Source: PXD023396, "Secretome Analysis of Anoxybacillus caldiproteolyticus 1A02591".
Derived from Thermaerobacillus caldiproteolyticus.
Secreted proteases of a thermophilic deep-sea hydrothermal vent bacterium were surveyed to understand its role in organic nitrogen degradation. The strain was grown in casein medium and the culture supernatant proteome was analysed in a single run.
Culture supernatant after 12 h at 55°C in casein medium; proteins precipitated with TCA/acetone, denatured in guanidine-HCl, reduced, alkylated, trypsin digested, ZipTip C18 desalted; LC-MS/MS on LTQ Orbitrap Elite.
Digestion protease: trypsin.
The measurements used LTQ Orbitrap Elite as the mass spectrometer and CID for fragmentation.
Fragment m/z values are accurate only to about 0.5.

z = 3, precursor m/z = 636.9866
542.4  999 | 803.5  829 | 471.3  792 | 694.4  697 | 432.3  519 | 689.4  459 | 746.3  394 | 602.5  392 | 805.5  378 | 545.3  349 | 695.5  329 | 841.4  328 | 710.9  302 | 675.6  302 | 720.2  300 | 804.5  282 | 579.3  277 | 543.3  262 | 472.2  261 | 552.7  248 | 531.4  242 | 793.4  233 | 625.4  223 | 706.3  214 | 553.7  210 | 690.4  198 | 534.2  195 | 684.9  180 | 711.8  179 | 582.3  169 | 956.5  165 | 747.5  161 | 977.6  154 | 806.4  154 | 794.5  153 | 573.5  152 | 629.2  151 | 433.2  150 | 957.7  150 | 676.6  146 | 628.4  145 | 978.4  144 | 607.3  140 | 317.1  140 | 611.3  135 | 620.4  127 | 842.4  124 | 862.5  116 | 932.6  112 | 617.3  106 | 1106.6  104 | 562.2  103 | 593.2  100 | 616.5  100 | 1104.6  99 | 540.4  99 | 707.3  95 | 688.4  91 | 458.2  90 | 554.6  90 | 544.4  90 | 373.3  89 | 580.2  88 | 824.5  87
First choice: AKGYNTAVGDEGGFAPNLK
Probability: 0.99
Modified residues: none
Molecular formula: C84H129N23O28
Error: +0.1 ppm
Matched intensity: 50%
Bonds covered: 10 of 18
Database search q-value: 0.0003
Protein match: Enolase (eno, A0A7W0BZ67)
Location: 195-213
Species: Thermaerobacillus caldiproteolyticus
Neutral mass: 1907.938 Da
Residues whose order the peaks leave open: A1-N5, T6-A7, P16-K19
Labelled peaks:
y4: 471.3
y4 13C: 472.2
b5: 534.2
y5: 542.4
y5 13C: 543.3
b12²⁺: 582.3
y12²⁺: 602.5
b6-H2O: 617.3
y14²⁺ or b7-H2O: 688.4
y6: 689.4
y6 13C: 690.4
b7: 706.3
b7 13C: 707.3
b15-H2O²⁺: 710.9
b15²⁺: 720.2
y7: 746.3
y7 13C: 747.5
y8: 803.5
y8 13C: 804.5
b8: 805.5
b8 13C: 806.4
b9: 862.5
y9: 932.6
y11: 1104.6
b11: 1106.6